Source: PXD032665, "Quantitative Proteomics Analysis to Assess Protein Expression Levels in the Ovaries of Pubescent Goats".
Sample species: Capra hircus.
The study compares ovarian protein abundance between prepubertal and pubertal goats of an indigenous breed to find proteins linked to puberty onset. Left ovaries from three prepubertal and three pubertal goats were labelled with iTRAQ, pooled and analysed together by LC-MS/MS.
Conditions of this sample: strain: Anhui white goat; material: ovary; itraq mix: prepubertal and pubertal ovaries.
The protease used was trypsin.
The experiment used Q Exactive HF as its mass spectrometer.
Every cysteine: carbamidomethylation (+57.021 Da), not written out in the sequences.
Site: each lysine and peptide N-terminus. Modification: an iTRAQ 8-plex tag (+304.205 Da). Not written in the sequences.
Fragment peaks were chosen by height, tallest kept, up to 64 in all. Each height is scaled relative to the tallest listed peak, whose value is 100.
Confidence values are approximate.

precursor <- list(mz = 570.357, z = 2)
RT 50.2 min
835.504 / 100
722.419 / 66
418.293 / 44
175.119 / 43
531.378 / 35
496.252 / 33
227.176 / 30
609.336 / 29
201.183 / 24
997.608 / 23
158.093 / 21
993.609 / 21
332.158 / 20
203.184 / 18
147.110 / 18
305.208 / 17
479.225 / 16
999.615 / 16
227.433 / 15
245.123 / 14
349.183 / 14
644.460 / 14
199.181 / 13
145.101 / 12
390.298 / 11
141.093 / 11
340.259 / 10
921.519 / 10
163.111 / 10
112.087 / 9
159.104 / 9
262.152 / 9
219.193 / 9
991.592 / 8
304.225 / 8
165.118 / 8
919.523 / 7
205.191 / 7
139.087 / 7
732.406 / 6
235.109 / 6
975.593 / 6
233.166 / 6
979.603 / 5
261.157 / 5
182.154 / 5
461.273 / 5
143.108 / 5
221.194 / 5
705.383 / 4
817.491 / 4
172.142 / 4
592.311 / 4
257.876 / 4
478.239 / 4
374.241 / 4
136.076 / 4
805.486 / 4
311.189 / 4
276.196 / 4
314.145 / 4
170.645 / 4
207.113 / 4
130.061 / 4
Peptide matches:
  ILIFSSR, 99%
Mods: only the fixed ones | Monoisotopic mass: 1138.7017 Da | Intensity explained: 52% | Bonds covered: 6 of 6 | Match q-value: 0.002 | Protein: Ribosome biogenesis protein BRX1 homolog (BRIX1, A0A452ENP5) | Residues: 62-68 | Species: Capra hircus | Measured neutral mass: 1138.699 Da | Order not fixed by the main ion series: none
Peak assignments: imm R-NH3 (112.087); y1-NH3 (158.093); y1 (175.119); int(LI-CO) (199.181); int(FS-CO) (207.113); int(LI) (227.176); int(IF-CO) (233.166); int(FS) (235.109); y2-NH3 (245.123); int(IF) (261.157); y2 (262.152); y3-NH3 (332.158); y3 (349.183); int(LIF) (374.241); a1 (390.298); b1 (418.293); int(LIFS) (461.273); y4-H2O (478.239); y4-NH3 (479.225); y4 (496.252); b2 (531.378); y5-NH3 (592.311); y5 (609.336); b3 (644.460); y6-NH3 (705.383); y6 (722.419)